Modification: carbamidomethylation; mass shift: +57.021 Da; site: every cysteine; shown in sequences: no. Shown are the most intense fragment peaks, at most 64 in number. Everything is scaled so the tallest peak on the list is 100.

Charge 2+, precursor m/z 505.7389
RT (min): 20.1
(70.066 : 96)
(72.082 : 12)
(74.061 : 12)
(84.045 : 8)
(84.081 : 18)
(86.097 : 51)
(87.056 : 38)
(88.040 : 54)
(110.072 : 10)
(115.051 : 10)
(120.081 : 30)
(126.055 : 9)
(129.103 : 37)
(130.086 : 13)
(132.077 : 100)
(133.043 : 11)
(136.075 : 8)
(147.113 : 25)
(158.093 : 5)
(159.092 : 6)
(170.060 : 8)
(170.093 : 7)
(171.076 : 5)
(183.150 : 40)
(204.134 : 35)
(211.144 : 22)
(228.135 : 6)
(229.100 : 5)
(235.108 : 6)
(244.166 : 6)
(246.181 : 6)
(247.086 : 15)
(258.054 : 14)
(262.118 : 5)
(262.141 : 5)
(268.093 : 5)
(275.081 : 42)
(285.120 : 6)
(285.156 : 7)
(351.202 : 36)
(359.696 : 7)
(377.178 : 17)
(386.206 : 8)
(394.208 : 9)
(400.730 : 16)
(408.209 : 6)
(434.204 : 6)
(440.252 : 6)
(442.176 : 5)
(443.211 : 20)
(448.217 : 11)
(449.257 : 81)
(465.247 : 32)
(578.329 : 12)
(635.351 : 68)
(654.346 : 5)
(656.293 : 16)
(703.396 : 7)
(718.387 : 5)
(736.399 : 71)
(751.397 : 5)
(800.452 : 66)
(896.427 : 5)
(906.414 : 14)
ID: NCTGLNFGK
Certainty: 0.99
PTMs: only the fixed ones | Theoretical neutral mass: 1009.4651 Da | Share of listed intensity explained: 45% | Bonds covered: 8 of 8 | Protein match: Thioredoxin-related transmembrane protein 2 (TMX2, Q9Y320) | Residues: 185-193 | Order not fixed by the main ion series: none
Annotation:
y7 736.40
y6 635.35
imm L/I 86.10
b2 275.08
a1 87.06
y1-H2O 129.10
y3 351.20
y2 204.13
y4 465.25
imm F 120.08
y1 147.11
imm K-NH3 84.08
a2 247.09
b2-NH3 258.05
y1-NH3 130.09
y5 578.33
imm T 74.06
imm C(cam) 133.04
y4-NH3 448.22
internal TGLN 386.21
y7-H2O²⁺ 359.70
internal GLN 285.16
y8 896.43
y7-H2O 718.39

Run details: The sample was sourced from Homo sapiens. Sample conditions: run type: fraction series; strain: Hep3B; material: cells; health: hepatocellular carcinoma; method: Q Exactive, data-dependent LC-MS/MS; fraction: fraction 4. Fragmentation type: HCD.